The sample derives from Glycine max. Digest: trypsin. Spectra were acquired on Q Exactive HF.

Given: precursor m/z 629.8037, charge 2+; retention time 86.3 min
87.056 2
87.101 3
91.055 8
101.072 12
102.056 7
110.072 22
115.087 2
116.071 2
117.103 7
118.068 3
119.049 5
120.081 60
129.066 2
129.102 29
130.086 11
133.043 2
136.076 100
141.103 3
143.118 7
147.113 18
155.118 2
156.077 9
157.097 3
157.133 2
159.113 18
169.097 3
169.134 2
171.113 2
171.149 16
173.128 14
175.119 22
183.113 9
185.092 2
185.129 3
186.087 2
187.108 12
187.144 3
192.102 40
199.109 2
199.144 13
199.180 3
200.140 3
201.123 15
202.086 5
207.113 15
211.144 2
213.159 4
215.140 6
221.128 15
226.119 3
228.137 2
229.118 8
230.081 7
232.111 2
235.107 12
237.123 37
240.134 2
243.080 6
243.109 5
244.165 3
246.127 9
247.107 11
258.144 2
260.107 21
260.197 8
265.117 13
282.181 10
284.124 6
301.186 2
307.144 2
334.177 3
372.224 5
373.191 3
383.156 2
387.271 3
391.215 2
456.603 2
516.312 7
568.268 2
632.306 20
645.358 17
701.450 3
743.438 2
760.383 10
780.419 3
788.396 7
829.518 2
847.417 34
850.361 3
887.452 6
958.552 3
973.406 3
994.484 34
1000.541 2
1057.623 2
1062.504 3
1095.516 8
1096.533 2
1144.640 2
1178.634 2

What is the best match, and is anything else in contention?
1. YTFSDEELVR | very high

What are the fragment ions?
immonium E at 102.056, immonium F at 120.081, immonium Y at 136.076, y1 at 175.119, a2 at 237.123, b2-18 at 247.107, b2 at 265.117, y3 at 387.271, y4 at 516.312, y5 at 645.358, y6 at 760.383, y7 at 847.417, y8 at 994.484, y9 at 1095.516

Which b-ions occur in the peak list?
b2.

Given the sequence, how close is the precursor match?
A theoretical m/z of 629.8011 puts the error at +4.1 ppm.